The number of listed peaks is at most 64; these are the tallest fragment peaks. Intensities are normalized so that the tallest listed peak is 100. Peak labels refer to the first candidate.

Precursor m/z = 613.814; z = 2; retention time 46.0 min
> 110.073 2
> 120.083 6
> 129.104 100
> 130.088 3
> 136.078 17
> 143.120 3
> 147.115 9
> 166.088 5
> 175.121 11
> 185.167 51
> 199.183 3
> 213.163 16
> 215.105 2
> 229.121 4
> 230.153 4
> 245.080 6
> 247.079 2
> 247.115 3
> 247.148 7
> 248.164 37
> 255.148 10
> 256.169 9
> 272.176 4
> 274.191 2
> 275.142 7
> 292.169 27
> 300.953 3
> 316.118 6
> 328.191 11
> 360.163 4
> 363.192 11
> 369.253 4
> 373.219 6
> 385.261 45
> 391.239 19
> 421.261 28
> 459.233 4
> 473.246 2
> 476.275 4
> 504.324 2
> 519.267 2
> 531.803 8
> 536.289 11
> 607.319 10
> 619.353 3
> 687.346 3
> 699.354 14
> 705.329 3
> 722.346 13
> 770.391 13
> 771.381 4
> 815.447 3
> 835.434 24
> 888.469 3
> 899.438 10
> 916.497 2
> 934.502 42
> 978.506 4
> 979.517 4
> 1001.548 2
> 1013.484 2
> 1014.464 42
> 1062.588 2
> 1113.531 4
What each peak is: 175.121 is y1 +R, 274.191 is y2 +V, 421.261 is y3 +F, 536.289 is y4 +N[+0.9840], 699.354 is y5 +Y, 770.391 is y6 +A, 899.438 is y7 +E, 1014.464 is y8 +D, 1113.531 is y9 +V, 213.163 is b2 +LV, 328.191 is b3 +D, 519.267 is y4-NH3, 185.167 is a2, 316.118 is internal DEA, 120.083 is Imm-F, 136.078 is Imm-Y
Rank 1: LVDEAYN[+0.9840]FVR
Posterior probability: 0.99
PTMs: deamidation on N7
Formula: C56H83N13O18
Bonds covered: 9 of 9
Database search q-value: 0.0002
Observed mass: 1225.613 Da

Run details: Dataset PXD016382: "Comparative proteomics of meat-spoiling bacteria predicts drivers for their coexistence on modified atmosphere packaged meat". The sample: material: bacterial cells; medium: meat simulation medium; time: exponential growth phase. The proteins underwent trypsin digestion. Acquisition details: instrument Q Exactive HF-X, fragmentation HCD.